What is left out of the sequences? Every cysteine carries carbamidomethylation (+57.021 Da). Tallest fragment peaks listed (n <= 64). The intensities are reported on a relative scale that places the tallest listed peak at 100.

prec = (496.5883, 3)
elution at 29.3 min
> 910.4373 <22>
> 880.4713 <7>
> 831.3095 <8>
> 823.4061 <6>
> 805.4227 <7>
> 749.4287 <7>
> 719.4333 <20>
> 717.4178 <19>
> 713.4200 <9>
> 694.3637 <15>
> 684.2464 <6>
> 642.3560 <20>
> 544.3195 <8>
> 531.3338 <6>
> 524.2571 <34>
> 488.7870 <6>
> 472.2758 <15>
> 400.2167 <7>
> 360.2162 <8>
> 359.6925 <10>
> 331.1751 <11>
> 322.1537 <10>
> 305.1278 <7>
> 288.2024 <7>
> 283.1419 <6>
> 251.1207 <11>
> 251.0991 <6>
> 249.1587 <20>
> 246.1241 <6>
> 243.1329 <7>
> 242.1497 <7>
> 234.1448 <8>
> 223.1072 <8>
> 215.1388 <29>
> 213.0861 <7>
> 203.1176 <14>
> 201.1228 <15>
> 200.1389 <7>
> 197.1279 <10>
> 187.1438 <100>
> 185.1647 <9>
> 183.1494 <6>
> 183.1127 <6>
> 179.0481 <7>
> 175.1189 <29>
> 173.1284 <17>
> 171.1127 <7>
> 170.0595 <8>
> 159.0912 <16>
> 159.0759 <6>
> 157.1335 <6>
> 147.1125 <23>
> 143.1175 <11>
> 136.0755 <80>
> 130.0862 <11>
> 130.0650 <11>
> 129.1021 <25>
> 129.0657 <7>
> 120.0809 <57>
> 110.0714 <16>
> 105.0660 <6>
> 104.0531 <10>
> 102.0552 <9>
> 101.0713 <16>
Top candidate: TIYSISEGLPHDR
Confidence: 99%
Also possible: none
Elemental formula: C65H102N18O22 | Mass error: +1.0 ppm | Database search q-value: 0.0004 | Neutral mass: 1486.743 Da
Peak assignments: 102.0552 [imm E], 110.0714 [imm H], 136.0755 [imm Y], 175.1189 [y1], 187.1438 [a2], 197.1279 [b2-H2O], 215.1388 [b2], 524.2571 [y4], 694.3637 [y6], 823.4061 [y7], 910.4373 [y8]

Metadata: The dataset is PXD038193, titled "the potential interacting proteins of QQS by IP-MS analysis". The sample material stems from Arabidopsis thaliana. Proteolysis: trypsin. Mass spectrometer: LTQ. Fragmentation method: HCD.